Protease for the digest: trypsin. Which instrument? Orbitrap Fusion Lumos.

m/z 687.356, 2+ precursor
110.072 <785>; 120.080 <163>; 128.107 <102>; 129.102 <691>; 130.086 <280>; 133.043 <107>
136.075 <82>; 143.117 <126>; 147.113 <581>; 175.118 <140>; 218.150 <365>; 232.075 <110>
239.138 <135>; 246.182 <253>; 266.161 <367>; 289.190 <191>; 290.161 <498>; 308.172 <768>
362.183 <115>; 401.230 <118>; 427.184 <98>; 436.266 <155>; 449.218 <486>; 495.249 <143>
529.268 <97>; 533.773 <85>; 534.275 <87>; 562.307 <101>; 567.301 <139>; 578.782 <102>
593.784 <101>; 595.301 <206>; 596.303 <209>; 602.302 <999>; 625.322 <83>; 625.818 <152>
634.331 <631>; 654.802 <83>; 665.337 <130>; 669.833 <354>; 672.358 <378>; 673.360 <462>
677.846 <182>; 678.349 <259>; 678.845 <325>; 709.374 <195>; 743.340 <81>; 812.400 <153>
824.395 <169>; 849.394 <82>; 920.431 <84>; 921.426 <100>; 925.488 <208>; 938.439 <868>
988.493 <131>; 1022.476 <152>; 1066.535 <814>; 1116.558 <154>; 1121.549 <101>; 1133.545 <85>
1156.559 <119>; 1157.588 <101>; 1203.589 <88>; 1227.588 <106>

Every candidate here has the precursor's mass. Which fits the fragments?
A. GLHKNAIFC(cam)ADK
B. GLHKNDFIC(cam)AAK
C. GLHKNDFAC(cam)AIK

Chosen: B (GLHKNDFIC(cam)AAK). Tally of matched b and y ions: 10 for A, 20 for B and 14 for C.

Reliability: 99%
Matched peaks: {"110.07": "imm. H", "120.08": "imm. F", "129.10": "y1-H2O", "130.09": "y1-NH3", "133.04": "imm. C(cam)", "143.12": "a2", "147.11": "y1", "218.15": "y2", "232.08": "int C(cam)A", "266.16": "int HK", "289.19": "y3", "290.16": "b3-H2O", "308.17": "b3", "436.27": "b4", "449.22": "y4", "533.77": "y9++", "534.28": "y9++ isotope", "562.31": "y5", "578.78": "b10++", "593.78": "y10-NH3++", "602.30": "y10++", "665.34": "b6", "678.35": "parent-H2O++", "678.85": "parent-NH3++", "709.37": "y6", "812.40": "b7", "824.40": "y7", "920.43": "y8-H2O", "921.43": "y8-NH3", "925.49": "b8", "938.44": "y8", "1066.54": "y9", "1156.56": "b10", "1203.59": "y10", "1227.59": "b11"}